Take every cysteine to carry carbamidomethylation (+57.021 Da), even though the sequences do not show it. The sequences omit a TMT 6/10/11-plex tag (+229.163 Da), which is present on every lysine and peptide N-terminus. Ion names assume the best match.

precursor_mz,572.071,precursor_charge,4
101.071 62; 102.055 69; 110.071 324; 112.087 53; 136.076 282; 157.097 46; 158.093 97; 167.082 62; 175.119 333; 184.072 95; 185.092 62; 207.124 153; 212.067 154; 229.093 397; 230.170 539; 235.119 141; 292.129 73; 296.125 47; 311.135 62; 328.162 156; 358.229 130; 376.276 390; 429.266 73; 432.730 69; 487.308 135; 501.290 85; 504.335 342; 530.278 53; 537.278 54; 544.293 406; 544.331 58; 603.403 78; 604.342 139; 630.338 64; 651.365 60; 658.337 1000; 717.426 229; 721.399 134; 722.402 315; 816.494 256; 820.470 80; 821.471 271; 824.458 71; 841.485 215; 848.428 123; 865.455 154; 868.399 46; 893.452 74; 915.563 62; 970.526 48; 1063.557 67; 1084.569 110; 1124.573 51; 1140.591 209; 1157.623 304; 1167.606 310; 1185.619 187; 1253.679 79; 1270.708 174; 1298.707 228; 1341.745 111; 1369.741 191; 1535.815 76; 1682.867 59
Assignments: {"376.276": "y1", "504.335": "y2", "603.403": "y3", "841.485": "b5", "970.526": "b6", "1084.569": "b7", "1185.619": "b8", "1298.707": "b9", "1369.741": "b10", "1682.867": "b13", "487.308": "y2-NH3", "824.458": "b5-NH3", "1167.606": "b8-H2O", "1535.815": "b12-H2O", "1157.623": "a8", "1270.708": "a9", "1341.745": "a10", "101.071": "Q immonium", "102.055": "E immonium", "112.087": "R-NH3 immonium", "230.170": "intact tag"}
Likeliest peptide: RRPSDENTIAPSEVQK (confident, 99%)
Mods: only the fixed ones; Formula: C91[13C]8H167N27[15N]2O32; Explained intensity: 35%; Bonds covered: 9 of 15; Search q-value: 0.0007; Source protein: Liprin-beta-1 (PPFIBP1, Q86W92); Residues: 791-806; Protein's organism: Homo sapiens; Neutral mass: 2284.255 Da; Stretches of unproven order: R1-D5, P11-E13

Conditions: Species of origin: Homo sapiens. Experimental condition: material: esophageal biopsy; multiplexed: Barrett's esophagus, paired adjacent normal and non-Barrett's control biopsies. Proteolysis was carried out with trypsin. These spectra were measured on Q Exactive HF-X. Fragment m/z values are singly charged equivalents where a charge could be assigned, and as recorded otherwise.